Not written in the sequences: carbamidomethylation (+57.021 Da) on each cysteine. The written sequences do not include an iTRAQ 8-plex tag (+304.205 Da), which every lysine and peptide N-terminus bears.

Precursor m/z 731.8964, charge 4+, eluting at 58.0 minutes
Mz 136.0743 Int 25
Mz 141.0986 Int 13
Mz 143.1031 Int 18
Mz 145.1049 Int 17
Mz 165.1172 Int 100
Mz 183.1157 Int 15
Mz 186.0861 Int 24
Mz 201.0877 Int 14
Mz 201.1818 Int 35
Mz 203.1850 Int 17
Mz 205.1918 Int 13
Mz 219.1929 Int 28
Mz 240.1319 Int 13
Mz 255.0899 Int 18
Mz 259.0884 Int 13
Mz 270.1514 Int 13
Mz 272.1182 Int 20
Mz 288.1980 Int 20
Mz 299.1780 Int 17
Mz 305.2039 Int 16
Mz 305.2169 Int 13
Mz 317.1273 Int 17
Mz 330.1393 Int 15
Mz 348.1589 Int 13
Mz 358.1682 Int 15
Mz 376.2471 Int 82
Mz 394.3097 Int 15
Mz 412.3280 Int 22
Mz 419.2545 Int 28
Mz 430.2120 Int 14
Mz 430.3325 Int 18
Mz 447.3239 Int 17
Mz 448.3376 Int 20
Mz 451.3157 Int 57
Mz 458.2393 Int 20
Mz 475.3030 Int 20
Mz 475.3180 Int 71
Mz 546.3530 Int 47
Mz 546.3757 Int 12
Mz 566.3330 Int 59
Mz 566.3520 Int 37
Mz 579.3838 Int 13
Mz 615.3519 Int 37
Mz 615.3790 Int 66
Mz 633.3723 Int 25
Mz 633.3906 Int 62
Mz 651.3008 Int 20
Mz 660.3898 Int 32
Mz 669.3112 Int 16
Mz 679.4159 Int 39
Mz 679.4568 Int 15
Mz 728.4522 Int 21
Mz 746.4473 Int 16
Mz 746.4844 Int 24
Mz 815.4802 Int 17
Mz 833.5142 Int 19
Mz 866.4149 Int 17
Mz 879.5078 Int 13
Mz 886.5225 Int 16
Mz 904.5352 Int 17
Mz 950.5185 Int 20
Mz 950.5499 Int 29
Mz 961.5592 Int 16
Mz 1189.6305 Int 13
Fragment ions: y1 +K = 451.3157 | y2 +D = 566.3520 | y3 +I = 679.4159 | y5 +EA = 879.5078 | y6 +A = 950.5499 | b1 +A = 376.2471 | b2 +V = 475.3180 | b3 +A = 546.3530 | b4 +S = 633.3906 | b5 +I = 746.4844 | b6 +S = 833.5142 | b7 +A = 904.5352 | b8 +G = 961.5592 | b4-H2O = 615.3790 | b5-H2O = 728.4522 | b6-H2O = 815.4802 | b7-H2O = 886.5225 | a2 = 447.3239 | int(GQ) = 186.0861 | int(AE) = 201.0877 | int(GQM) = 317.1273 | int(SAGN) = 330.1393 | int(IGQM) = 430.2120
Assignment: AVASISAGNDELIGQMIAEAIDK (confidence 99%)
Monoisotopic mass: 2923.5786 Da
Precursor error: -7.5 ppm
Matched intensity: 45%
Precursor neutral mass: 2923.556 Da

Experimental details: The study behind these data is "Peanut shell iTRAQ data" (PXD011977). The sample material stems from Arachis hypogaea. Digest: trypsin. Acquisition was done on TripleTOF 5600.